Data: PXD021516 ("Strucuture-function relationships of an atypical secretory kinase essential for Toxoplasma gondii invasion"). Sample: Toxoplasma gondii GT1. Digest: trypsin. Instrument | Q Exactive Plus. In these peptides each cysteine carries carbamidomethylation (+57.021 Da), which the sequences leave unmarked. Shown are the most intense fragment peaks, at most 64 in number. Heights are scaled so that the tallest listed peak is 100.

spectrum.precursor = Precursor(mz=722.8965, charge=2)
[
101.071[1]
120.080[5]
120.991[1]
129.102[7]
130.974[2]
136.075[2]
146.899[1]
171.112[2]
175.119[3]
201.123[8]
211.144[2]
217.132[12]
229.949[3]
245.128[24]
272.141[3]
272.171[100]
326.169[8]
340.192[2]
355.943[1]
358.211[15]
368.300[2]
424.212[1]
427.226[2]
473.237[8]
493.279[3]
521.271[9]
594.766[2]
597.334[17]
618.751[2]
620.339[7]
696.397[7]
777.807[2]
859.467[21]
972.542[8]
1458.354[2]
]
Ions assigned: 175.119 y1+ +R, 272.171 y2+ +P, 597.334 y5+ +PLD, 696.397 y6+ +V, 859.467 y7+ +Y, 972.542 y8+ +L, 326.169 b3+ +DLP, 473.237 b4+ +F, 340.192 y6-NH3++, 201.123 a2+, 211.144 internal LP, 217.132 internal PF-CO, 245.128 internal PF, 358.211 internal LPF, 521.271 internal PFLY, 620.339 internal PFLYV, 120.080 immonium F, 136.075 immonium Y
ID: DLPFLYVPLDPR
Est. probability: 0.99
Next best: none
Formula: C70H105N15O18
Error: +1.6 ppm
Share of listed intensity explained: 87%
Bond coverage: 7 of 11
Measured neutral mass: 1443.778 Da
Stretches of unproven order: D1-P3, P8-D10